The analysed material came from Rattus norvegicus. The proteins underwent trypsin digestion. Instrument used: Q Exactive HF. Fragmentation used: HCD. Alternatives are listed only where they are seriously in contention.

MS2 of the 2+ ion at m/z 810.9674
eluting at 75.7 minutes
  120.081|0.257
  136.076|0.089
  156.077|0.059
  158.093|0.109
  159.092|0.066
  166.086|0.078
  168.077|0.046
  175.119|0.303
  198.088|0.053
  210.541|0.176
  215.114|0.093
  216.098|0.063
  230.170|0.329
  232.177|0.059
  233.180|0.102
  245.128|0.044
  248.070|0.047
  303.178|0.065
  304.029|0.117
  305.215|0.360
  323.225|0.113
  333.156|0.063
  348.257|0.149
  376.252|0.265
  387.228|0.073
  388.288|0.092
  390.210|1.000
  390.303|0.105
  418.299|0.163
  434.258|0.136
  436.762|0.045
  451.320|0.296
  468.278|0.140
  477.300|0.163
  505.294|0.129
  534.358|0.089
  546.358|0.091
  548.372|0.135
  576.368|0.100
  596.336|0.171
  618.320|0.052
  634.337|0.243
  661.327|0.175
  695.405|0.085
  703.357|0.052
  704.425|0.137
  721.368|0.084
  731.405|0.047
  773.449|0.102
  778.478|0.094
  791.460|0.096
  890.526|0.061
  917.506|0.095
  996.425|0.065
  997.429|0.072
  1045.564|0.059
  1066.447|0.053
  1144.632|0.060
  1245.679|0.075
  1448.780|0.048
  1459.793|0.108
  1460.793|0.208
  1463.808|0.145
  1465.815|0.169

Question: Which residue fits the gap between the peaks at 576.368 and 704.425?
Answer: The residue mass of glutamine (Q) is 128.059, which matches the gap of 128.057.

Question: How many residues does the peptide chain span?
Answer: Residue count: 13.

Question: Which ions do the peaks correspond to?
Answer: 158.093: y1-NH3, 175.119: y1, 198.088: int. SAG-H2O, 215.114: y2-NH3, 216.098: int. SAG, 303.178: y3, 305.215: intact tag, 348.257: a1, 376.252: b1, 390.210: y4, 477.300: b2, 548.372: a3, 576.368: b3, 618.320: y6, 704.425: b4, 731.405: y7, 773.449: b5-H2O, 791.460: b5, 890.526: b6, 917.506: y9, 1045.564: y10, 1144.632: y11, 1245.679: y12

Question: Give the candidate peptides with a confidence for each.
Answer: [TMTpro]-ATVQSVLLDSAGR
Chance of being right: 99%
Other possibilities: none

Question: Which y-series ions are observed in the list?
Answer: y1, y3, y4, y6, y7, y9, y10, y11 and y12.

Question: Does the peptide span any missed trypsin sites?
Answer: There are none.